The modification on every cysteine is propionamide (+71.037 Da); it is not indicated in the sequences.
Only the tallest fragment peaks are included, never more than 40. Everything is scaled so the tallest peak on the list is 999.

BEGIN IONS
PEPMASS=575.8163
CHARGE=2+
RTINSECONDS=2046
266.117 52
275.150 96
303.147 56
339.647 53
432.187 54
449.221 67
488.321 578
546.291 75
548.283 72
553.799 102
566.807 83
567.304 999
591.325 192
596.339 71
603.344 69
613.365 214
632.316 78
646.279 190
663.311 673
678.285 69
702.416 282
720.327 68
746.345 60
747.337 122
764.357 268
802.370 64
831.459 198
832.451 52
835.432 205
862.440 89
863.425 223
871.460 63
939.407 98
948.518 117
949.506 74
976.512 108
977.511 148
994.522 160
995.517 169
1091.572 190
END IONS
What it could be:
- RYEVDTVLR (confidence 99%)
Elemental formula: C50H83N15O16
Calculated monoisotopic mass: 1149.6142 Da
Precursor mass error: +3.3 ppm
Matched intensity: 71%
Bond coverage: 8 of 8
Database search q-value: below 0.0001
From protein: Brevican core protein (BCAN, Q96GW7)
Protein's organism: Homo sapiens
Peptide ends: one end was not made by the enzyme
Stretches of unproven order: none
Peak identities: 303.147 -> b2-NH3 | 432.187 -> b3-NH3 | 488.321 -> y4 | 548.283 -> b4 | 566.807 -> precursor-H2O^2 | 567.304 -> precursor-NH3^2 | 603.344 -> y5 | 646.279 -> b5-NH3 | 663.311 -> b5 | 702.416 -> y6 | 746.345 -> b6-H2O | 747.337 -> b6-NH3 | 764.357 -> b6 | 831.459 -> y7 | 835.432 -> a7 | 863.425 -> b7 | 948.518 -> a8 | 976.512 -> b8 | 994.522 -> y8 | 995.517 -> y8 M+1

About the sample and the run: The specimen is from Homo sapiens. The sample: material: cerebral cortex; clinical group: Alzheimer disease; extract: sarkosyl-insoluble fraction. The digestion used trypsin. Acquisition was done on timsTOF Pro.